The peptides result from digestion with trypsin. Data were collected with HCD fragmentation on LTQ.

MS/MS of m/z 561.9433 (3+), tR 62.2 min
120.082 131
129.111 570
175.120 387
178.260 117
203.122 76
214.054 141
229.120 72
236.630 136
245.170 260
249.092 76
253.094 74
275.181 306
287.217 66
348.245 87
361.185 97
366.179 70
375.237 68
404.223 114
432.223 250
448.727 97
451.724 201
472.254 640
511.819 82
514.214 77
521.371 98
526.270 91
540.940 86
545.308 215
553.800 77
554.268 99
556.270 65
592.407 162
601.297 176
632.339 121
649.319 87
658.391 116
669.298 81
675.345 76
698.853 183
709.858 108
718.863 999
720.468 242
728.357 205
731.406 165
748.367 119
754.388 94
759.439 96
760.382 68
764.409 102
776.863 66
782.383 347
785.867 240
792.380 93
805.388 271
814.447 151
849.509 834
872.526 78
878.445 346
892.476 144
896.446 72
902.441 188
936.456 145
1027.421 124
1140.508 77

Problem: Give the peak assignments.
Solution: 120.082 Imm-F, 175.120 y1, 229.120 b2, 236.630 y4 2+, 451.724 y8 2+, 472.254 y4, 556.270 precursor-NH3 3+, 601.297 y5, 728.357 y13 2+, 748.367 y6, 754.388 a7, 776.863 y14-H2O 2+, 782.383 b7, 785.867 y14 2+, 805.388 y7, 902.441 y8, 936.456 b9

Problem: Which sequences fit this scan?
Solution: LDGRPNEPGFEPAER
Confidence: very strong, 99%

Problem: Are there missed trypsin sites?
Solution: None present.

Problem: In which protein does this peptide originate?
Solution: Hypothetical conserved protein (RHE_PE00137, Q2K0C9), residues 140 to 154.